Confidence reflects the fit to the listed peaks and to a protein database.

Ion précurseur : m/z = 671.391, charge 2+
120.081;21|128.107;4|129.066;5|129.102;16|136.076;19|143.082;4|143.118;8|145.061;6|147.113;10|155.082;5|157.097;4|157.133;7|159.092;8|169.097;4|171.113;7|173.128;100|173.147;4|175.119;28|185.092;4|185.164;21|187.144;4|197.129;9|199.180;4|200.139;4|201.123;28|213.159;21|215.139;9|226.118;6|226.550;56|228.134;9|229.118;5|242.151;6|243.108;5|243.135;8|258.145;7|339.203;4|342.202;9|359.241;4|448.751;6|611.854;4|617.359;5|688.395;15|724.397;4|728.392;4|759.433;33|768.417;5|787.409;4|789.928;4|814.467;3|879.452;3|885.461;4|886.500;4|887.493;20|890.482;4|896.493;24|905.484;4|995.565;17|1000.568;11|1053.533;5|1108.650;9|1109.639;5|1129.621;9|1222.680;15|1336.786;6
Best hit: VLELQAATVLER
Probability correct: 99%
Mods: none; Elemental formula: C59H104N16O19; Calculated mass: 1340.7664 Da; Explained intensity: 24%; Cleavages seen: 7 of 11; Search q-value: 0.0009; Neutral mass: 1340.767 Da; Residues whose order the peaks leave open: V1-L2, T8-E11
Fragment matches: y(1) 175.119 | y(5) 617.359 | y(6) 688.395 | y(7) 759.433 | y(8) 887.493 | y(9) 1000.568 | y(10) 1129.621 | b(2) 213.159 | b(3) 342.202 | a(2) 185.164
Probably co-isolated: SLGSSNQINIVHATVEALR, charge 3, m/z 670.36; its peaks: b(2) 201.123 | b(3) 258.145 | y(3) 359.241 | y(8) 896.493 | y(9) 995.565 | y(10) 1108.650 | y(11) 1222.680

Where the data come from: Recorded for this sample: material: tomb wall material. Proteins were proteolysed with trypsin. Instrument: Orbitrap Exploris 480 (fragmentation by HCD).